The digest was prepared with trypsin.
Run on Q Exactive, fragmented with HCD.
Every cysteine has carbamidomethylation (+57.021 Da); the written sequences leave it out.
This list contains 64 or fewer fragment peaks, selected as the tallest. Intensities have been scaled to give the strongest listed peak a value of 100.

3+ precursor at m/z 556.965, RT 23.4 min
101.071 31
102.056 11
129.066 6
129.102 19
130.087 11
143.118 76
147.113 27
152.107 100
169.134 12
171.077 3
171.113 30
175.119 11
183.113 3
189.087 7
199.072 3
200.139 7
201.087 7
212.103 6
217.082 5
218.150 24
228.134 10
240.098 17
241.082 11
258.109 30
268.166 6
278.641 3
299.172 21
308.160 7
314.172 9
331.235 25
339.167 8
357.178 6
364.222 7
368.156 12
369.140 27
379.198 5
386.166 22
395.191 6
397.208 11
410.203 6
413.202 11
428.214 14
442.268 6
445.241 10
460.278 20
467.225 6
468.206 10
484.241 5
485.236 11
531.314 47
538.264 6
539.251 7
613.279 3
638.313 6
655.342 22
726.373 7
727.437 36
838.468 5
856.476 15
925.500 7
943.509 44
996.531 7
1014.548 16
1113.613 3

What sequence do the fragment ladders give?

For the precursor at m/z 556.965 in charge state 3+, the neutral mass is 1667.873 Da.

In the y series, reading runs from the C-terminus and begins at water plus a proton (19.018):
y1 147.113: +128.095 = K
y2 218.150: +71.037 = A
y3 331.235: +113.085 = L/I
y4 460.278: +129.043 = E
y5 531.314: +71.036 = A
y? 727.437: +196.123 = a gap that fits P + V (order open)
y? 856.476: +129.039 = E
y? 943.509: +87.033 = S
y? 1014.548: +71.039 = A
y? 1113.613: +99.065 = V
The last y ion falls 555.27 short of MH+, which corresponds to unidentified residues

From a start of one proton (1.007), the b ions read from the N-terminal end:
b2 171.113: +170.106 = a gap that fits A + V, or G + L/I (order open)
b3 299.172: +128.059 = Q
b4 428.214: +129.042 = E
b6 655.342: +227.128 = a gap that fits A + R, or L/I + N, or Q + V (order open)
b7 726.373: +71.031 = A

Across the two ladders, b 428.214 to the complement of y 1113.613: 128.06 = Q

Result: [170.106 Da]QEQVASE[196.123 Da]AELAK, incomplete where a mass is shown. L = Leu or Ile.

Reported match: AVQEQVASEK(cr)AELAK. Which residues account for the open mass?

170.106 = AV (calculated 170.106)
196.123 = K(cr) (calculated 196.121)
Peptide mass: 1667.873 Da (calculated).

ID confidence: 99%
Annotation: immonium Q (101.071), immonium E (102.056), y1-H2O (129.102), y1-NH3 (130.087), a2 (143.118), y1 (147.113), b2 (171.113), int SE-CO (189.087), int SE-H2O (199.072), y2-H2O (200.139), int AE (201.087), int SE (217.082), y2 (218.150), int VQ (228.134), int QE-H2O (240.098), int QE (258.109), int K(cr)A (268.166), b3 (299.172), int AEL (314.172), y3 (331.235), int VQE-H2O (339.167), int VQE (357.178), y6 2+ (364.222), int QEQ-H2O (368.156), int EK(cr)A-H2O (379.198), int QEQ (386.166), int SEK(cr)-H2O (395.191), int EK(cr)A (397.208), b4-H2O (410.203), int SEK(cr) (413.202), b4 (428.214), y4-H2O (442.268), y4 (460.278), int ASEK(cr) (484.241), int VQEQ (485.236), y5 (531.314), b5-H2O (538.264), b5-NH3 (539.251), b6-NH3 (638.313), b6 (655.342), b7 (726.373), y6 (727.437), y7-H2O (838.468), y7 (856.476), y8-H2O (925.500), y8 (943.509), y9-H2O (996.531), y9 (1014.548), y10 (1113.613)